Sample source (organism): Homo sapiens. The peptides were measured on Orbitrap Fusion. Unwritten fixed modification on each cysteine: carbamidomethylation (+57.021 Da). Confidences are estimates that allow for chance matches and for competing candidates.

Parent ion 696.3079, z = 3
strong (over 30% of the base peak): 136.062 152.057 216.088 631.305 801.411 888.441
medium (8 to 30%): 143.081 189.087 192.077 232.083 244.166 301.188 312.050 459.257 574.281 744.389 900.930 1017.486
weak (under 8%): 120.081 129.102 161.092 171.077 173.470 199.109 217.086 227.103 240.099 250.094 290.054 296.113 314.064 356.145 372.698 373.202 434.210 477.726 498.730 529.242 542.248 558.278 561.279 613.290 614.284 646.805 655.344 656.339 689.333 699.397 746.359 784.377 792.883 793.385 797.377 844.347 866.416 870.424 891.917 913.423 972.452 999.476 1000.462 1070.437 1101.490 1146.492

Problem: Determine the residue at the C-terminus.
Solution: Lysine (K)

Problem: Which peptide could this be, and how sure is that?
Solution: STS[+79.9663]FRQGPEESGLGDGTGPK - 0.95

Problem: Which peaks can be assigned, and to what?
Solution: 120.081 = imm(F) | 129.102 = y1-H2O | 161.092 = a2 | 171.077 = b2-H2O | 189.087 = b2 | 199.109 = int. PE-CO | 217.086 = int. ES | 227.103 = int. PE | 244.166 = y2 | 301.188 = y3 | 356.145 = int. PEE | 372.698 = y8++ | 459.257 = y5 | 561.279 = b5-H3PO4 | 574.281 = y6 | 613.290 = y7-H2O | 614.284 = y7-NH3 | 631.305 = y7 | 689.333 = b6-H3PO4 | 744.389 = y8 | 746.359 = b7-H3PO4 | 784.377 = y9-NH3 | 792.883 = y16++ | 793.385 = y16++ isotope | 801.411 = y9 | 844.347 = b7 | 866.416 = y17++ | 870.424 = y10-H2O | 888.441 = y10 | 900.930 = y18-H3PO4++ | 972.452 = b9-H3PO4 | 999.476 = y11-H2O | 1017.486 = y11 | 1070.437 = b9 | 1101.490 = b10-H3PO4